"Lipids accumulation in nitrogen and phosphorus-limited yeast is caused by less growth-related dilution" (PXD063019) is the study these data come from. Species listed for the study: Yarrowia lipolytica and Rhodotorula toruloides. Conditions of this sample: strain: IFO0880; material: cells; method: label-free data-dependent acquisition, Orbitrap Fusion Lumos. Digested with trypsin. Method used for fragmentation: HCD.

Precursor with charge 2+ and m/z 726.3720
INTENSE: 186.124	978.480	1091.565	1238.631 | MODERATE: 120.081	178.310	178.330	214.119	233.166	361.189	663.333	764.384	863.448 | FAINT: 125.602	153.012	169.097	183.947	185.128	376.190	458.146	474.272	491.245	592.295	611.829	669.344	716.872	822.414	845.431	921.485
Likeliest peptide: NVFIDVTATDQTK
Match probability: 99%
Chemical formula: C63H102N16O23 | Theoretical neutral mass: 1450.7304 Da | Precursor mass error: -0.6 ppm | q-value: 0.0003 | Observed mass: 1450.729 Da | Order not fixed by the main ion series: D10-K13
Fragment annotation: y4 (491.245) | y5 (592.295) | y6 (663.333) | y7 (764.384) | y8 (863.448) | y9 (978.480) | y10 (1091.565) | y11 (1238.631) | y12 2+ (669.344) | b2 (214.119) | b3 (361.189) | b4 (474.272) | y8-H2O (845.431) | a2 (186.124) | int. FID (376.190) | immonium F (120.081)